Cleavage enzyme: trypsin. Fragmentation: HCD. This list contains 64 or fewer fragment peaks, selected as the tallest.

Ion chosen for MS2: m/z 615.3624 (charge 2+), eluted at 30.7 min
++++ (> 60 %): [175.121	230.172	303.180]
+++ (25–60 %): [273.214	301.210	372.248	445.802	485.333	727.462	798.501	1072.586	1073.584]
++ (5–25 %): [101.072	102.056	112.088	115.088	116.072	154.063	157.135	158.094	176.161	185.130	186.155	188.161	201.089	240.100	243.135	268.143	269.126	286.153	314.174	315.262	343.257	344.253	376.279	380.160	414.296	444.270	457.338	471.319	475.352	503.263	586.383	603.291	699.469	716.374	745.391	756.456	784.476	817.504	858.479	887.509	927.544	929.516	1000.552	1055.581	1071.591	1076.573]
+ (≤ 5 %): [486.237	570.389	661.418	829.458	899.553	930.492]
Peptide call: [TMT6plex]-AALELAEQR
Confidence: 0.99
Other possibilities: none
Calculated mass: 1228.6978 Da
Intensity explained: 65%
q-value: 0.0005
Neutral mass: 1228.710 Da
Order not shown by the fragments: E4-L5
Annotation: immonium Q (101.07), immonium E (102.06), immonium R-NH3 (112.09), AL-CO internal (157.14), y1-NH3+ (158.09), y1+ (175.12), AL internal (185.13), AE internal (201.09), whole tag (230.17), LE internal (243.14), a1+ (273.21), y2-NH3+ (286.15), b1+ (301.21), y2+ (303.18), ALE internal (314.17), a2+ (344.25), b2+ (372.25), a3+ (457.34), b3+ (485.33), y4-NH3+ (486.24), y4+ (503.26), a5+ (699.47), b5+ (727.46), y6+ (745.39), b6+ (798.50), y7+ (858.48), a7+ (899.55), b7+ (927.54), y8+ (929.52)